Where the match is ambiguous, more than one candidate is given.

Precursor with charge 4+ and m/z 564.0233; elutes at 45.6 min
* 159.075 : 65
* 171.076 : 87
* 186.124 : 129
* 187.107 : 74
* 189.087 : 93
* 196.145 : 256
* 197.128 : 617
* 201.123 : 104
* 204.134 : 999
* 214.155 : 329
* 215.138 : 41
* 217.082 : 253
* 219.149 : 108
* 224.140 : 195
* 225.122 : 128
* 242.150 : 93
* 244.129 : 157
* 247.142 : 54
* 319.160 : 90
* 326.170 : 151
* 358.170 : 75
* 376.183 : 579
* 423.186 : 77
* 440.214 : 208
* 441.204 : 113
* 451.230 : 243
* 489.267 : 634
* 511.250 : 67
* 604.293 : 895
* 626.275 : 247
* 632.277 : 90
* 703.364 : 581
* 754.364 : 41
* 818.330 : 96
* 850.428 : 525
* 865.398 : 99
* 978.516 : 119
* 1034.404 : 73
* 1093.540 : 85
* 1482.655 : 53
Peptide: QLTDADKEQMDKFVDIGDGK (confidence 0.99)
Modifications: none | Molecular formula: C95H153N25O36S | Theoretical neutral mass: 2252.0631 Da | Matched intensity: 86% | Backbone bonds with an ion: 10 of 19 | Source protein: ABC transporter domain-containing protein (SMACR_09589, A0A8S8ZD37) | Taxon: Sordaria macrospora | Measured neutral mass: 2252.064 Da
Ions assigned: 186.124 = y2-H2O; 187.107 = y2-NH3; 189.087 = int TD-CO; 197.128 = int LT-H2O; 204.134 = y2; 214.155 = a2; 215.138 = int LT; 217.082 = int TD; 219.149 = int FV-CO; 224.140 = b2-H2O; 225.122 = b2-NH3; 242.150 = b2; 244.129 = int DK; 247.142 = int FV; 319.160 = y3; 326.170 = b3-NH3; 358.170 = y4-H2O; 376.183 = y4; 440.214 = b4-H2O; 441.204 = b4-NH3; 489.267 = y5; 511.250 = b5-H2O; 604.293 = y6; 626.275 = b6-H2O; 703.364 = y7; 754.364 = b7-H2O; 850.428 = y8; 978.516 = y9; 1093.540 = y10

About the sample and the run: The sample was obtained from Sordaria macrospora. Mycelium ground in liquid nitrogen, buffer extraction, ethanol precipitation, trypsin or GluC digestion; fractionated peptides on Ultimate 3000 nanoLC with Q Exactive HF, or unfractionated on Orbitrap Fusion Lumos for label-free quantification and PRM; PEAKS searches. Recorded for this sample: strain: R19027 (wild type); genotype: wild type; genome: PRJNA391581; material: mycelium; time: 7 days; medium: BMM liquid medium; method: trypsin digestion, pH 8. Proteolysis was carried out with trypsin.